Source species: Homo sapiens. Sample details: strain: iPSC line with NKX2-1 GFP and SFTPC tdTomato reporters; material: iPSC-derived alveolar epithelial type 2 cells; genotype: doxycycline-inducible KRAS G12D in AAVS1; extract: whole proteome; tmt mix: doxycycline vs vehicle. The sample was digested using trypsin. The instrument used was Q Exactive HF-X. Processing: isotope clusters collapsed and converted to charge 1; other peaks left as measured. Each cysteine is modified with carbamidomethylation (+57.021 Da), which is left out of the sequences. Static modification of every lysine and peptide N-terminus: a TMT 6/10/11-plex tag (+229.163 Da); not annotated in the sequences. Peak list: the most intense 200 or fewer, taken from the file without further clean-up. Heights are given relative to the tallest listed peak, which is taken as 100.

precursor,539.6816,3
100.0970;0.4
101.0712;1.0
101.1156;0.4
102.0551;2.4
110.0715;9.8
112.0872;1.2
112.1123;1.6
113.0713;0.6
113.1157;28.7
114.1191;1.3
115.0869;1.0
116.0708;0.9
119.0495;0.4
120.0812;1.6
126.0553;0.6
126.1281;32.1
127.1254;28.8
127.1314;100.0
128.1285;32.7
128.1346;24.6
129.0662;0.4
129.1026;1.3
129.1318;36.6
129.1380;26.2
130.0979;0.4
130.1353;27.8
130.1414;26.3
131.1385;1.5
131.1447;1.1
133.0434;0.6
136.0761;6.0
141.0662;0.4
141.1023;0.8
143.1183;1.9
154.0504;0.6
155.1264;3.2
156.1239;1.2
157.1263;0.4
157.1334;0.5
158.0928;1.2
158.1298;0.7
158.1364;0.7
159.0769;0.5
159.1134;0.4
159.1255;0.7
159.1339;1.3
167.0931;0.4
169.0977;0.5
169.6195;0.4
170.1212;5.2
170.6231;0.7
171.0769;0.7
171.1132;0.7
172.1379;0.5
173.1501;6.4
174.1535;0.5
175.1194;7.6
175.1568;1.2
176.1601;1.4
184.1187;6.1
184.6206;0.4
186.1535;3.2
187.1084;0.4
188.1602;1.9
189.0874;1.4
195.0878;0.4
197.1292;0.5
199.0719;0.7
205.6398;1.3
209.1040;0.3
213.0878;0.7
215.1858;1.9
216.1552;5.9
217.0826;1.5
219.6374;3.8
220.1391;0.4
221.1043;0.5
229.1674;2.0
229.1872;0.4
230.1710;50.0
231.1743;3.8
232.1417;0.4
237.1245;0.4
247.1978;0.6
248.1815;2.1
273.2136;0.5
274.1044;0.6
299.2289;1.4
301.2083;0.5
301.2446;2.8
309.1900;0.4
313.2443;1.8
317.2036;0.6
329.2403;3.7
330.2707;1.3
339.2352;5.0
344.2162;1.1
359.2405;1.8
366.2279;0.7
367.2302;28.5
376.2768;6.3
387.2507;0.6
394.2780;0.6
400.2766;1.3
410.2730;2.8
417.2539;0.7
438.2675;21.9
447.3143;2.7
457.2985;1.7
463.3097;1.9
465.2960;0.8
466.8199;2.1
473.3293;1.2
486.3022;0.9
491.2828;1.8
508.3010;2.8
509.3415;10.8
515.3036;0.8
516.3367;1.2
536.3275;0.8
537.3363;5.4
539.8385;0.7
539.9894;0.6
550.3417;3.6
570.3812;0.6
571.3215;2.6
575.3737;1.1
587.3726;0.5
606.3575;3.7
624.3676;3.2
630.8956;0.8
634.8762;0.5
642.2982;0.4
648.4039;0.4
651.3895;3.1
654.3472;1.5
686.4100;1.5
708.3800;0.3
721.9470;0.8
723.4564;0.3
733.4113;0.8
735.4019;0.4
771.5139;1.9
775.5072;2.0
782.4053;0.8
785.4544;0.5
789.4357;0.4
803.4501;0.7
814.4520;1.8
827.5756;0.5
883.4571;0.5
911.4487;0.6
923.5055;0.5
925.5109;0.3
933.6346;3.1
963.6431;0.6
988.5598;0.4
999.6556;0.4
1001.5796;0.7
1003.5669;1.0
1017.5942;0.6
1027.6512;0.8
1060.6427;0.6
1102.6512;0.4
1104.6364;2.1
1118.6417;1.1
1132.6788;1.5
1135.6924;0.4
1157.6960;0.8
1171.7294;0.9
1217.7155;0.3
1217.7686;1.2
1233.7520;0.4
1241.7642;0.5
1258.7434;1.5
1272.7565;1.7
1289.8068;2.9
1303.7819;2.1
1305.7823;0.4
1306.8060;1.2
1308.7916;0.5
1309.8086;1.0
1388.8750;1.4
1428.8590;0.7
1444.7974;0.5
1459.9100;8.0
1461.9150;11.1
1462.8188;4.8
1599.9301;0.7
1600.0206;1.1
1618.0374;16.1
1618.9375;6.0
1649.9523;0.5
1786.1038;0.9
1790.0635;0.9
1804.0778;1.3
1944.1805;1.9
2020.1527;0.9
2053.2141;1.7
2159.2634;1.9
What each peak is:
ion	m/z
imm. Q	101.0712
reporter ion	126.1281
reporter ion	127.1254
reporter ion	127.1314
reporter ion	128.1285
reporter ion	128.1346
reporter ion	129.1318
reporter ion	129.1380
reporter ion	130.1353
reporter ion	130.1414
reporter ion	131.1385
reporter ion	131.1447
tag ion	230.1710
tag ion iso1	231.1743
a1	301.2446
b1	329.2403
y1	376.2768
b2	400.2766
y2	447.3143
b3	457.2985
y4²⁺	466.8199
b4	570.3812
y3	575.3737
y7	1217.7686
b8	1241.7642
Interpretation: VAGLDKQAK, 0.90
Molecular formula: C64[13C]12H132N15[15N]3O19
Calculated monoisotopic mass: 1616.0230 Da
Error: -0.0 ppm
Share of listed intensity explained: 54%
From protein: Mitochondrial ornithine transporter 1 (SLC25A15, Q9Y619)
Residues: 95-103